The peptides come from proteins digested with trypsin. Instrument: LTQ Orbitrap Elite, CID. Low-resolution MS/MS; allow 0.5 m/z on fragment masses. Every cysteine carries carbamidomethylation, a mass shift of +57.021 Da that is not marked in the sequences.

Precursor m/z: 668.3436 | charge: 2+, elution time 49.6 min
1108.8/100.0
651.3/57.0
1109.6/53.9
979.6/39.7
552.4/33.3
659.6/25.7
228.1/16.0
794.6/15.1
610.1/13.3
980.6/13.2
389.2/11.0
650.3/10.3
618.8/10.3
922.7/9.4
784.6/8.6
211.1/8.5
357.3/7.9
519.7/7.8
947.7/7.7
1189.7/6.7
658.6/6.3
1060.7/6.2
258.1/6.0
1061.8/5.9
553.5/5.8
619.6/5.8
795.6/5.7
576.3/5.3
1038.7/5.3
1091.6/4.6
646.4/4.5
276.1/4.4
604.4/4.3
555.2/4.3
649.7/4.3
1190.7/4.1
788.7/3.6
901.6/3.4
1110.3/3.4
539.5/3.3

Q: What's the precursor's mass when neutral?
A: 1334.673 Da, where the mass equals 2 times (m/z − 1.00728).

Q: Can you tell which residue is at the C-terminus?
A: The residue is lysine (K).

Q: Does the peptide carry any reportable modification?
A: Negative.

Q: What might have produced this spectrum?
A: VQEGQEIYIEK
Assignment confidence: 99%

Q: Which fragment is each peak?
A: 211.1 b2-NH3, 228.1 b2, 276.1 y2, 357.3 b3, 389.2 y3, 552.4 y4, 553.5 y4 isotope, 555.2 y9²⁺, 610.1 y10-H2O²⁺, 618.8 y10²⁺, 659.6 prec-H2O²⁺, 784.6 b7, 794.6 y6, 795.6 y6 isotope, 922.7 y7, 947.7 b8, 979.6 y8, 980.6 y8 isotope, 1060.7 b9, 1091.6 y9-NH3, 1108.8 y9, 1109.6 y9 isotope, 1189.7 b10, 1190.7 b10 isotope

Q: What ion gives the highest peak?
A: m/z 1108.8 is y9: the last 9 residues (EGQEIYIEK), charge 1+.

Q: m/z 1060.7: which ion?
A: The signal at m/z 1060.7 corresponds to b9, namely the first 9 residues (VQEGQEIYI), charge 1+.

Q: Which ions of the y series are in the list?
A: y2, y3, y4, y6, y7, y8, y9 and y10.